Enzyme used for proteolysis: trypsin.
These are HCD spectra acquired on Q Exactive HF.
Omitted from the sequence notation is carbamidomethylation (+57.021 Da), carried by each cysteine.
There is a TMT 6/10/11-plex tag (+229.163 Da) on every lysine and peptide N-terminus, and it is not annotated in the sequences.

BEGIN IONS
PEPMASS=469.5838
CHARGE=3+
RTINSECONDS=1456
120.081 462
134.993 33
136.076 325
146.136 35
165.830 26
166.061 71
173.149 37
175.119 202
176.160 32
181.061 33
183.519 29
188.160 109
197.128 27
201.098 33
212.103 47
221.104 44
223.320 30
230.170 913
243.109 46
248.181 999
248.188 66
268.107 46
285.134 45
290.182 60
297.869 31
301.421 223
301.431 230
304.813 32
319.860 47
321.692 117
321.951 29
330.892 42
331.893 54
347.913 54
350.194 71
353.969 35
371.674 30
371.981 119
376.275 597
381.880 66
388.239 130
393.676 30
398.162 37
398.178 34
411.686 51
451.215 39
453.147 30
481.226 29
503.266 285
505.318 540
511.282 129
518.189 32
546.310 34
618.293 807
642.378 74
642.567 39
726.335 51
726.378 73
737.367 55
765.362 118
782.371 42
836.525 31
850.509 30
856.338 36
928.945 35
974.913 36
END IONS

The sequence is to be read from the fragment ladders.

The precursor's neutral mass is 1405.730 Da, given m/z 469.5838 and charge 3+.

We read the y series from the C-terminus, starting from water plus a proton (19.018):
y1 376.275: +357.257 = K(+229.16)
y2 505.318: +129.043 = E
y3 642.378: +137.060 = H
Subtracting the last y ion from MH+: 764.36 = an open gap

For the b series, read from the N-terminus and start from a proton (1.007):
b2 388.239: +387.232 = a mass that would fit A + S, or G + T, after taking off the terminal +229.16
b3 503.266: +115.027 = D
b4 618.293: +115.027 = D
b5 765.362: +147.069 = F
Gap from the last b ion to MH+ - H2O: 623.36 = an open gap

These singly charged ions give only part of the sequence: [387.232 Da]DDFHEK.

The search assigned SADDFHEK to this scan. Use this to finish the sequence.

- [TMT6plex]-SA: calculated 387.232, observed 387.232
The peptide's calculated mass is 1405.724 Da.

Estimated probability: 99%
Assignments:
ion	m/z
intact tag	230.170
b4	618.293
y1	376.275
y2	505.318
immonium F	120.081
b3	503.266
b2	388.239
b5	765.362
y3++	321.692
y3	642.378
a5	737.367